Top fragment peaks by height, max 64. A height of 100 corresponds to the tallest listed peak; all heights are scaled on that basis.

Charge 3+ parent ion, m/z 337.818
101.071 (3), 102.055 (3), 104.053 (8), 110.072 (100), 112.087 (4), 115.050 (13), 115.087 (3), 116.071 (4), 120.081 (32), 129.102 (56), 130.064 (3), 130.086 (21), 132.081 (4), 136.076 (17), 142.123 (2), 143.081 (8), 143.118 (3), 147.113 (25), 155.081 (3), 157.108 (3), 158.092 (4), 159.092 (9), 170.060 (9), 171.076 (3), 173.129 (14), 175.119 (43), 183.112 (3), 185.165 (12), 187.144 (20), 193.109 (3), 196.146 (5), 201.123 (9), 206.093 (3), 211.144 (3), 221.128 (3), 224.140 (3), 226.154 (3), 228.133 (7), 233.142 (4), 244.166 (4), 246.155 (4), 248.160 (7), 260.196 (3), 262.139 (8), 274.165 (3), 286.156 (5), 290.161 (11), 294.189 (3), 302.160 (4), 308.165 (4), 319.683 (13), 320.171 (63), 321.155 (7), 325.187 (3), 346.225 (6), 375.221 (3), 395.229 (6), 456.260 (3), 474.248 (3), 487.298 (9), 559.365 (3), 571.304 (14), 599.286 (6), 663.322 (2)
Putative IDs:
  GGSM[Oxidation]HMFTK (moderate)
  GGSMHM[Oxidation]FTK (very weak)
The doubt is over which residue is modified.
Source protein: Pyruvate dehydrogenase E1 component subunit alpha (ace-2, Q7RYJ2)
Peak assignments under the best match: 147.113: y1, 248.160: y2, 395.229: y3, 663.322: y5, 115.050: b2, 129.102: y1-18, 130.086: y1-17, 116.071: y2-17^2, 104.053: imm(M), 110.072: imm(H), 120.081: imm(F)

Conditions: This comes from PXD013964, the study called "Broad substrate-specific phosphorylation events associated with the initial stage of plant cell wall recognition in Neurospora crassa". Sample origin: Neurospora crassa. Sample details: strain: FGSC 2489; genotype: wild type; medium: Vogel's salts, pre-grown on 2% sucrose; treatment: glucomannodextrins; dose: 2 mM; time: 2 minute. Cleaved with trypsin. The spectra were recorded on Q Exactive.